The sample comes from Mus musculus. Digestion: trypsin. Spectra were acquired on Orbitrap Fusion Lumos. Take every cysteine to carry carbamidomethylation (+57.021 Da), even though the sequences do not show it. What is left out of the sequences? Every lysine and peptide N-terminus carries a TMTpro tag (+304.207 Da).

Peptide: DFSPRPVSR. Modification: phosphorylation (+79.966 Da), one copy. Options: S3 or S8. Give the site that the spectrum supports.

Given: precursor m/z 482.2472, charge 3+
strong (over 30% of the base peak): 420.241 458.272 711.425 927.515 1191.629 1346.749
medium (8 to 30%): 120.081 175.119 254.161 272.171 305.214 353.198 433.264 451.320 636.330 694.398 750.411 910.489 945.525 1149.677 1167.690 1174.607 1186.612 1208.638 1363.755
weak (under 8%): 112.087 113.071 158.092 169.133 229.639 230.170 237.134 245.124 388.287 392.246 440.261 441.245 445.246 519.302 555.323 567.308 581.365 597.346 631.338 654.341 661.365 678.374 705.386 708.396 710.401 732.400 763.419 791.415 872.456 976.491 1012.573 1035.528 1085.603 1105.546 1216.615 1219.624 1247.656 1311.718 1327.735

y(4)(2+) at 229.639, y(4) at 458.272 and y(6) at 711.425 can be explained by S3 but not by S8. The modified site is S3, giving DFS[Phospho]PRPVSR.

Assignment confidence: 99%
What each peak is: 112.087 (imm. R-NH3), 120.081 (imm. F), 158.092 (y(1)-NH3), 175.119 (y(1)), 229.639 (y(4)(2+)), 245.124 (y(2)-NH3), 254.161 (int(PR)), 305.214 (intact tag), 392.246 (a(1)), 420.241 (b(1)), 440.261 (y(4)-H2O), 441.245 (y(4)-NH3), 445.246 (b(5)-H3PO4(2+)), 458.272 (y(4)), 567.308 (b(2)), 597.346 (y(5)-NH3), 636.330 (b(3)-H3PO4), 694.398 (y(6)-NH3), 711.425 (y(6)), 927.515 (y(8)-H3PO4), 1085.603 (b(7)-H3PO4)